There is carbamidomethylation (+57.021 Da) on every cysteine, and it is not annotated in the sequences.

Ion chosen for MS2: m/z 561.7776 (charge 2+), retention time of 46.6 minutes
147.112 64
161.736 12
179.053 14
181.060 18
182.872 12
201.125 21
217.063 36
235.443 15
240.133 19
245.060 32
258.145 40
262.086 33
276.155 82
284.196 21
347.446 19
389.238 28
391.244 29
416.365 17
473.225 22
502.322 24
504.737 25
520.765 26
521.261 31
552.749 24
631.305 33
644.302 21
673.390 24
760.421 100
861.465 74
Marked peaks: 147.112 [y1], 245.060 [b2-NH3], 258.145 [y2-H2O], 262.086 [b2], 276.155 [y2], 389.238 [y3], 502.322 [y4], 673.390 [y6], 760.421 [y7], 861.465 [y8]
Ranked matches: {"M[Oxidation]NTSGNLIEK": "firm"}
Molecular formula: C45H79N13O18S; Calculated mass: 1121.5387 Da; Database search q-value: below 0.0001; Order not fixed by the main ion series: M1-N2, G5-N6

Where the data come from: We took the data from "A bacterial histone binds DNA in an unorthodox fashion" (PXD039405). Cleaved with trypsin. Acquired with HCD fragmentation.